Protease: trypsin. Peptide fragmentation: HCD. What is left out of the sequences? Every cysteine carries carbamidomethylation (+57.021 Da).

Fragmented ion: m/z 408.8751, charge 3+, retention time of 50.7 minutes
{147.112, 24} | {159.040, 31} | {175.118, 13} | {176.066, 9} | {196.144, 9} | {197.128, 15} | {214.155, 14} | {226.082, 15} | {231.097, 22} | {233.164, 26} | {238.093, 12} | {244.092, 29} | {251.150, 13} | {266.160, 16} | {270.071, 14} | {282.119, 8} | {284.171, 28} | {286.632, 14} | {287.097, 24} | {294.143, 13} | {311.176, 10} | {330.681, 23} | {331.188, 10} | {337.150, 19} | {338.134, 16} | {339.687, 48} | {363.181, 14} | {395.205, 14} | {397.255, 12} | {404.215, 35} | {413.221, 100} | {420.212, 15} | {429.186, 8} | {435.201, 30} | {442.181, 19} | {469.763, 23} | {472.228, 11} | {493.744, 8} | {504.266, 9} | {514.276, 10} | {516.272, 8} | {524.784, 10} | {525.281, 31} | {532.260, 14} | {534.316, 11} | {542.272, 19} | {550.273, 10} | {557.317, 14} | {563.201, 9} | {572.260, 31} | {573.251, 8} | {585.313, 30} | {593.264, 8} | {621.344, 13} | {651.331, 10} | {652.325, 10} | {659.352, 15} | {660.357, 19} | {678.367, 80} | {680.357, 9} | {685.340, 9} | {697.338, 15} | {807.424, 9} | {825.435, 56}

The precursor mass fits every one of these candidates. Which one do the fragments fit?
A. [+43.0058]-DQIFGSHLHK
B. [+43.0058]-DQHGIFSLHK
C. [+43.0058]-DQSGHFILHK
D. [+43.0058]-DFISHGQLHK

A, [+43.0058]-DQIFGSHLHK.

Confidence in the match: 99%
Fragment ions:
147.112  y1
159.040  b1
251.150  int(HL)
266.160  y2-18
270.071  b2-17
282.119  int(GSH)
284.171  y2
287.097  b2
311.176  y5^2+
330.681  y6-18^2+
339.687  y6^2+
395.205  int(GSHL)
397.255  y3
404.215  y7-18^2+
413.221  y7^2+
429.186  int(FGSH)
469.763  y8^2+
524.784  y9-18^2+
525.281  y9-17^2+
534.316  y4
621.344  y5
660.357  y6-18
678.367  y6
807.424  y7-18
825.435  y7